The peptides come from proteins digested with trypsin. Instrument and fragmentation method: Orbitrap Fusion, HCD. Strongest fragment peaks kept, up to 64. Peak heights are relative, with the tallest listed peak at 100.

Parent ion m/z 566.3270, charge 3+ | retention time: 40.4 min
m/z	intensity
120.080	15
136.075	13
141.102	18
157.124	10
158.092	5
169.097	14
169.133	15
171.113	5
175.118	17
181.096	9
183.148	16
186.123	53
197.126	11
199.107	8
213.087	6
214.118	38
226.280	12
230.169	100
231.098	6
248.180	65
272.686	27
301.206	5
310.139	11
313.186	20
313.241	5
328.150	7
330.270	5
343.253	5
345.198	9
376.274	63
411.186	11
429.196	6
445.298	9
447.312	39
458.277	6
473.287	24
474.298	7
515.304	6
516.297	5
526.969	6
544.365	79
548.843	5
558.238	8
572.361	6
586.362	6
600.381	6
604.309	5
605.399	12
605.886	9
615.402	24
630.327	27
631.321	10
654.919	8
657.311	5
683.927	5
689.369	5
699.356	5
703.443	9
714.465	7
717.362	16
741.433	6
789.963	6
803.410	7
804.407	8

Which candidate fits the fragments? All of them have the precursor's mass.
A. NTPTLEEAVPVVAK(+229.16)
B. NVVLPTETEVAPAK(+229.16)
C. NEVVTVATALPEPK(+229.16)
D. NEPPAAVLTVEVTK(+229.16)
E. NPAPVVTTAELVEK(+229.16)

Candidate B. Ion types: b and y; matched: 3 for A, 8 for B, 1 for C, 1 for D and 1 for E.

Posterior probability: 99%
Assigned peaks:
376.27  y1 +K(+229.16)
447.31  y2 +A
544.37  y3 +P
272.69  y3^2
615.40  y4 +A
714.47  y5 +V
214.12  b2 +NV
313.19  b3 +V
186.12  a2
310.14  internal PTE-18
328.15  internal PTE
429.20  internal PTET
558.24  internal PTETE
657.31  internal PTETEV
230.17  cleaved tag